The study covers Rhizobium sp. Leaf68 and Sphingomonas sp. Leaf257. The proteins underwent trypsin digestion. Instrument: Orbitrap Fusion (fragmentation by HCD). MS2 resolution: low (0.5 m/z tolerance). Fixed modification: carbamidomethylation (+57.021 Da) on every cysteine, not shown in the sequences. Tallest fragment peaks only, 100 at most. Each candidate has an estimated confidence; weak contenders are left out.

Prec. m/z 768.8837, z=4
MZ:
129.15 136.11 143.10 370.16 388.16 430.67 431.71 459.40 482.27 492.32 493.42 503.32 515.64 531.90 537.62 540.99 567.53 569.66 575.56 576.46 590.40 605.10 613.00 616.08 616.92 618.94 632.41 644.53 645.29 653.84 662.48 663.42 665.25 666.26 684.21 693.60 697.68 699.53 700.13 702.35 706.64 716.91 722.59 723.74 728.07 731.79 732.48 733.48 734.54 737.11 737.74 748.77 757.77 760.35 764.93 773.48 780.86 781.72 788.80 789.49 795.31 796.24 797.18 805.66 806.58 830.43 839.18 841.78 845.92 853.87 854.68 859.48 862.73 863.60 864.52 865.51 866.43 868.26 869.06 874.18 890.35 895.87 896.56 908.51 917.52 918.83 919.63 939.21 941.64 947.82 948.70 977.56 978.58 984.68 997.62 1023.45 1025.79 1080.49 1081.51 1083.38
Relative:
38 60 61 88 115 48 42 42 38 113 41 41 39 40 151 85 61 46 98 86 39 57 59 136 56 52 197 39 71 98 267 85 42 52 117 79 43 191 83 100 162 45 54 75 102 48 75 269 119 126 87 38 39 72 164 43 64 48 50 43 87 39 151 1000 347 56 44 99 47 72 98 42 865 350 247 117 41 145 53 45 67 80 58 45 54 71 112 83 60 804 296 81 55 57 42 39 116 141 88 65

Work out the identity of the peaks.
b3-H2O (370.16), b3 (388.16), y4 (492.32), y4 M+1 (493.42), y14+++ (537.62), b9++ (540.99), y15+++ (575.56), y6 (662.48), y6 M+1 (663.42), b5 (666.26), y19+++ (684.21), y12++ (700.13), b13++ (732.48), y7 (733.48), y7 M+1 (734.54), b19+++ (737.11), b6 (795.31), b6 M+1 (796.24), y14++ (805.66), y23+++ (841.78), y15++ (862.73), y8 (864.52), y8 M+1 (865.51), b7 (908.51), y17++ (947.82), y9 (977.56), y9 M+1 (978.58), b17++ (984.68), b8 (1023.45), y19++ (1025.79), b9 (1080.49), b9 M+1 (1081.51)

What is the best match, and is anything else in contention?
YSHYDELDGVGINPNRHQLMAGLGLRF
How sure: 99%
Also possible: -

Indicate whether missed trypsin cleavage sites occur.
Missed after R16 and R26; count 2.

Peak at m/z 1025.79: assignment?
m/z 1025.79, ion y19++, the last 19 residues (GVGINPNRHQLMAGLGLRF), charge 2+.